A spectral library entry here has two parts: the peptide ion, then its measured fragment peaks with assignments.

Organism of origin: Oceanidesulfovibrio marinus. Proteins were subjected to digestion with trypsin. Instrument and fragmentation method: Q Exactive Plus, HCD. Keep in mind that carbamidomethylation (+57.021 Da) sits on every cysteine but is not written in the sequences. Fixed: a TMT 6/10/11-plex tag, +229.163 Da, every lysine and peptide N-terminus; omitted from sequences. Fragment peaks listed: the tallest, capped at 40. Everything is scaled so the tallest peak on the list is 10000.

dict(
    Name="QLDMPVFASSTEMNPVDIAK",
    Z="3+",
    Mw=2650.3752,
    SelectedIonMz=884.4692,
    peakList=[
    (120.081, 6374, "imm F"),
    (169.133, 2183, "int(PV-28)"),
    (197.128, 1398, "int(PV)"),
    (216.098, 907),
    (230.170, 3011, "tag ion"),
    (231.097, 791, "int(TE)"),
    (244.092, 2198),
    (288.134, 956, "int(FAS-18)"),
    (306.144, 786, "int(FAS)"),
    (312.155, 2532, "int(PVD)"),
    (343.253, 1621),
    (376.275, 6680, "y1"),
    (407.719, 2308),
    (436.275, 2085, "y6(2+)"),
    (444.301, 1896),
    (447.312, 8496, "y2"),
    (457.254, 2299),
    (530.788, 4996),
    (560.396, 4205, "y3"),
    (566.306, 4802),
    (586.339, 2795, "b3"),
    (609.822, 2009),
    (675.423, 4978, "y4"),
    (717.379, 5169, "b4"),
    (720.939, 1424),
    (747.455, 1362),
    (774.491, 1216, "y5"),
    (871.544, 10000, "y6"),
    (913.500, 7676, "b6"),
    (953.537, 1147),
    (985.587, 3268, "y7"),
    (1060.569, 2464, "b7"),
    (1105.113, 1862),
    (1116.628, 1470, "y8"),
    (1131.605, 2378, "b8"),
    (1147.640, 753),
    (1155.632, 759),
    (1212.667, 768),
    (1218.639, 1113, "b9"),
    (1248.197, 1611)
]
)
Match probability: 0.95

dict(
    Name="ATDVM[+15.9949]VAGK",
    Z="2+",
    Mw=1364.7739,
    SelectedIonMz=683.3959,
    peakList=[
    (167.055, 157),
    (175.119, 249),
    (191.048, 110),
    (221.084, 143),
    (225.043, 237),
    (230.170, 821, "tag ion"),
    (239.095, 337),
    (248.180, 525),
    (273.212, 142, "a1"),
    (285.009, 131),
    (299.061, 180),
    (301.207, 366, "b1"),
    (341.017, 161),
    (355.069, 655),
    (359.028, 1309),
    (376.275, 277, "y1"),
    (389.112, 157),
    (402.254, 128, "b2"),
    (429.088, 720),
    (433.296, 323, "y2"),
    (504.333, 366, "y3"),
    (517.281, 886, "b3"),
    (588.355, 337, "a4"),
    (603.402, 154, "y4"),
    (616.351, 245, "b4"),
    (642.389, 131),
    (650.895, 844),
    (651.395, 10000, "parent-64(2+)"),
    (674.390, 464, "parent-18(2+)"),
    (675.882, 196),
    (686.439, 248, "y5-64"),
    (744.444, 125),
    (785.508, 318, "y6-64"),
    (849.508, 160, "y6"),
    (1001.582, 106, "y8-64"),
    (1143.657, 174),
    (1144.658, 226),
    (1147.661, 128),
    (1207.674, 113),
    (1208.659, 174)
]
)
Match probability: 0.99

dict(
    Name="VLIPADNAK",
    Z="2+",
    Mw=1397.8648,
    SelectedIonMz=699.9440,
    peakList=[
    (136.075, 779),
    (229.166, 1016),
    (230.170, 4538, "tag ion"),
    (245.113, 620),
    (248.180, 830),
    (301.243, 766, "a1"),
    (315.259, 948),
    (329.238, 2115, "b1"),
    (331.217, 494),
    (343.254, 4823),
    (358.209, 744),
    (359.212, 1558),
    (376.275, 1258, "y1"),
    (428.343, 833),
    (442.322, 3618, "b2"),
    (456.337, 10000),
    (505.277, 621),
    (506.281, 897),
    (527.412, 533, "a3"),
    (538.335, 2083),
    (539.338, 2879),
    (555.406, 3817, "b3"),
    (561.355, 1367, "y3"),
    (619.365, 647),
    (647.281, 542),
    (654.365, 517),
    (667.902, 1053),
    (691.879, 463),
    (748.407, 519),
    (783.407, 880),
    (844.472, 4215, "y6"),
    (862.430, 1273),
    (863.433, 2175),
    (957.561, 568, "y7"),
    (1042.555, 578),
    (1043.563, 725),
    (1070.640, 564, "y8"),
    (1242.627, 919),
    (1243.632, 2438),
    (1246.641, 509)
]
)
Match probability: 0.99

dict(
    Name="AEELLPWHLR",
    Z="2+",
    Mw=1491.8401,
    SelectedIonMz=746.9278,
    peakList=[
    (102.055, 1071, "imm E"),
    (110.072, 3719, "imm H"),
    (120.081, 2205),
    (136.076, 1063),
    (175.119, 5364, "y1"),
    (187.071, 871),
    (230.170, 6042, "tag ion"),
    (248.180, 1923),
    (301.207, 1405, "b1"),
    (376.275, 4452),
    (430.249, 1017, "b2"),
    (458.272, 943),
    (489.359, 1194),
    (499.263, 1371),
    (558.816, 3301),
    (559.291, 1133, "b3"),
    (603.329, 881, "b8(2+)"),
    (643.362, 1188),
    (672.376, 1272, "b4"),
    (693.883, 1532),
    (708.395, 1568, "y5"),
    (714.020, 1258),
    (714.407, 10000),
    (720.022, 2433),
    (726.026, 3868),
    (726.360, 1477),
    (735.395, 865),
    (738.415, 2116, "parent-17(2+)"),
    (742.077, 1016),
    (785.459, 2579, "b5"),
    (806.463, 863),
    (806.931, 1154),
    (855.495, 1424),
    (876.419, 1148),
    (920.986, 1093),
    (949.483, 2086),
    (1069.564, 901),
    (1125.626, 1256),
    (1334.718, 889),
    (1335.722, 1679)
]
)
Match probability: 0.99

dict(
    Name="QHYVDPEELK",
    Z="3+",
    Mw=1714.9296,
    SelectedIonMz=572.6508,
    peakList=[
    (102.055, 982, "imm E"),
    (136.075, 8890, "imm Y"),
    (158.092, 1503),
    (175.119, 10000),
    (199.107, 1481, "int(PE-28)"),
    (220.430, 2796),
    (227.102, 2126, "int(PE)"),
    (230.170, 5394, "tag ion"),
    (234.149, 1098),
    (246.155, 1066),
    (248.147, 2142, "b2(2+)"),
    (315.258, 1740),
    (315.681, 1389),
    (329.678, 4569, "b3(2+)"),
    (343.253, 3034),
    (345.196, 2107),
    (347.203, 2708),
    (356.143, 1665, "int(PEE)"),
    (358.227, 1515, "b1"),
    (376.275, 4606, "y1"),
    (422.751, 2235, "y5(2+)"),
    (436.726, 6392, "b5(2+)"),
    (456.337, 1332),
    (489.359, 4360, "y2"),
    (495.287, 7799, "b2"),
    (563.824, 1003),
    (618.402, 3896, "y3"),
    (657.375, 1314),
    (658.350, 1992, "b3"),
    (728.413, 2408),
    (747.447, 1331, "y4"),
    (757.417, 1118, "b4"),
    (797.459, 1906),
    (800.462, 1491),
    (841.494, 1225),
    (844.496, 4542, "y5"),
    (872.445, 3639, "b5"),
    (970.542, 1412),
    (985.529, 1718),
    (986.528, 2755)
]
)
Match probability: 0.99